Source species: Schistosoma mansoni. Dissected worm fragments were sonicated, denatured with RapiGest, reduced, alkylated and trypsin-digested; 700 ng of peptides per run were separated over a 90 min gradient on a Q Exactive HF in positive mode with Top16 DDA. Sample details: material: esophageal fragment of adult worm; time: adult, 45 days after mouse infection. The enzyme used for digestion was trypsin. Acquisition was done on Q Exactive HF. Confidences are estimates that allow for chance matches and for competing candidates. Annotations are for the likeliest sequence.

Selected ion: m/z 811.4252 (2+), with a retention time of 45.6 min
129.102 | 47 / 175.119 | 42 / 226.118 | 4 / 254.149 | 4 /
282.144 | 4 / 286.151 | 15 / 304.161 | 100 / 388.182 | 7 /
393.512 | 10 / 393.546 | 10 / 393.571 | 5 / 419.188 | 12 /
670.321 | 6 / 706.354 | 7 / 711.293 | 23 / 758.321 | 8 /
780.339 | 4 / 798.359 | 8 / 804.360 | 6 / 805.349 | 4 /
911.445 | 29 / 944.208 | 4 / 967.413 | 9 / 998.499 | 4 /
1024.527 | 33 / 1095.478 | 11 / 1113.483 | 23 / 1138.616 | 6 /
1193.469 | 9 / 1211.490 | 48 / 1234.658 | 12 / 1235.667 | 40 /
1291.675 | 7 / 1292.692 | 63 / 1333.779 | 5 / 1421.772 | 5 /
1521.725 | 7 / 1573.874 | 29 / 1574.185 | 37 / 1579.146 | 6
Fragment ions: y1 +R at 175.119; y6 at 798.359; y7 +L at 911.445; y8 +L at 1024.527; y10 +PI at 1234.658; y11 +G at 1291.675; b4 at 388.182
Possible identities:
- SDKGPILLETETYR, probability 90%
Calculated monoisotopic mass: 1620.8359 Da; Mass error: -0.0 ppm; Explained intensity: 19%; Backbone bonds with an ion: 6 of 13; Precursor neutral mass: 1620.836 Da